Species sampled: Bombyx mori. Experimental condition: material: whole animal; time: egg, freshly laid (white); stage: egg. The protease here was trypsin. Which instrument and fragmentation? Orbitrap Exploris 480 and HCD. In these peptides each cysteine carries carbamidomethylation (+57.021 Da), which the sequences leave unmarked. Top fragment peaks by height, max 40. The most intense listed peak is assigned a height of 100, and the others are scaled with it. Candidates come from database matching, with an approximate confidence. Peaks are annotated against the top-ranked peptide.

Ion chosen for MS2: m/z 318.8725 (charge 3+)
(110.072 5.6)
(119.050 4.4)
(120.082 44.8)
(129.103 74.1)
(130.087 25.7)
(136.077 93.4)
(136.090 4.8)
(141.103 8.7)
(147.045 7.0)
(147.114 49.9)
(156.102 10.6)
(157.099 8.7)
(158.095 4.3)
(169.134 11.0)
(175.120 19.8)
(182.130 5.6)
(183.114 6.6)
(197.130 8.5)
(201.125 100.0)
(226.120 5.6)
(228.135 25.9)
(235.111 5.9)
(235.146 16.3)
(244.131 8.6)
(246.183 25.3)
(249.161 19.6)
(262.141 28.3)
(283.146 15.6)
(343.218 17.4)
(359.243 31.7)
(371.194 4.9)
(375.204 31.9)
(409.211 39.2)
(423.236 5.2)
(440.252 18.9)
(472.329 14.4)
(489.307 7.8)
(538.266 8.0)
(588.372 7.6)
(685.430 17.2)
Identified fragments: 147.11 y1 +K, 246.18 y2 +V, 489.31 y4 +KD, 588.37 y5 +V, 685.43 y6 +P, 343.22 y6^2, 129.10 y1-H2O, 130.09 y1-NH3
Possible peptides:
#1 IGVPVKDVK (confident, 99%)
Modified residues: none
Calculated mass: 953.5910 Da
Precursor mass error: +4.9 ppm
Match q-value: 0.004
Order taken from the database: I1-V3, K6-D7